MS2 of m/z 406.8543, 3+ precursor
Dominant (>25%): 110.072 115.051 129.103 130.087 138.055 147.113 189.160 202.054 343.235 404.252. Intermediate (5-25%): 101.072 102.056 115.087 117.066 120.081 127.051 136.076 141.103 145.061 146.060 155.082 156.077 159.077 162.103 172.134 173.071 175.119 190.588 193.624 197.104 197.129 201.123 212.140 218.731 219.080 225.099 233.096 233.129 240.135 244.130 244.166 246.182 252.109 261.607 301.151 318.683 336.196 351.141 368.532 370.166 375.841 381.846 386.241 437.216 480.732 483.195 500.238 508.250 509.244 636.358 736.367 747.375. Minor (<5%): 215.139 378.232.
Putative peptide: GGSGSHNW(+31.99)GTVK
Probability correct: 90%
Alternatives: n/a
Chemical formula: C50H75N17O19 | Error: -1.2 ppm | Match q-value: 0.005 | Protein: SERPINE1 mRNA-binding protein 1 (SERBP1, Q8NC51) | Location: 217-228 | Neutral mass: 1217.541 Da | Residues the ladder does not order: N7-W8, G9-T10
Peaks accounted for:
147.11	y1
246.18	y2
404.25	y4
736.37	y6
437.22	y7(2+)
480.73	y8(2+)
509.24	y9(2+)
115.05	b2
483.20	b6
129.10	y1-18
130.09	y1-17
386.24	y4-18
193.62	y4-18(2+)
500.24	y9-18(2+)
233.10	b6-18(2+)
110.07	imm(H)

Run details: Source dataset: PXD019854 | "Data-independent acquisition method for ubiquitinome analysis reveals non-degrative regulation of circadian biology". The origin of the sample is Homo sapiens. Conditions of this sample: strain: U2OS; material: cells; treatment: MG132 (proteasome inhibitor); dose: 10 µM; time: 4 h; medium: DMEM with 10% fetal bovine serum; extract: diGly (K-ε-GG) antibody enrichment; fraction: pool P2. The proteins were cleaved with trypsin. Precursors were fragmented using HCD; instrument: Q Exactive.